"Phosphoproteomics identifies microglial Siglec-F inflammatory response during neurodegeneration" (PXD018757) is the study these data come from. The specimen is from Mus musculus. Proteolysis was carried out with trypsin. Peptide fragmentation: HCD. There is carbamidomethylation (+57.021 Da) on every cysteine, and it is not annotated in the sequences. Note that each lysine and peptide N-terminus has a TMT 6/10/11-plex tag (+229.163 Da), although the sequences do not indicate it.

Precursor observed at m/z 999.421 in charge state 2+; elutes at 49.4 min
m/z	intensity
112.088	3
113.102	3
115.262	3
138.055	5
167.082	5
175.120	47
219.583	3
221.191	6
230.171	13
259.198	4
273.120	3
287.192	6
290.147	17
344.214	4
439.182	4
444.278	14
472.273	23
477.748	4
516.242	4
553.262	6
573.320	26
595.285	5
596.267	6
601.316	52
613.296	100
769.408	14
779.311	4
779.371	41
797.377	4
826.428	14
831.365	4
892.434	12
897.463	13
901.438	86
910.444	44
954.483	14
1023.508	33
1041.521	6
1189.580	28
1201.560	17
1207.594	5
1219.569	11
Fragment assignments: y1 +R (175.120), y2 +D (290.147), y4 +PE (516.242), y5 +P (613.296), b1 +G (287.192), b2 +G (344.214), b3 +Q (472.273), b4 +E (601.316), b6 +PA (769.408), b7 +G (826.428), b8 +A (897.463), b9 +G (954.483), y2-NH3 (273.120), y5-H2O (595.285), y5-NH3 (596.267), y7-H3PO4 (779.371), b10-H3PO4 (1023.508), a1 (259.198), a3 (444.278), a4 (573.320), internal-PPED (439.182), immonium R-NH3 (112.088), cleaved tag (230.171)
First choice: GGQEPAGAGS(ph)PS(ph)PPEDR (99%)
Monoisotopic mass: 1996.8132 Da
Matched intensity: 64%
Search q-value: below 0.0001
Protein: Protocadherin 1 (Pcdh1, F7BJK1)
Neutral mass: 1996.827 Da
Residues the ladder does not order: P5-A6, S10-S12, P14-E15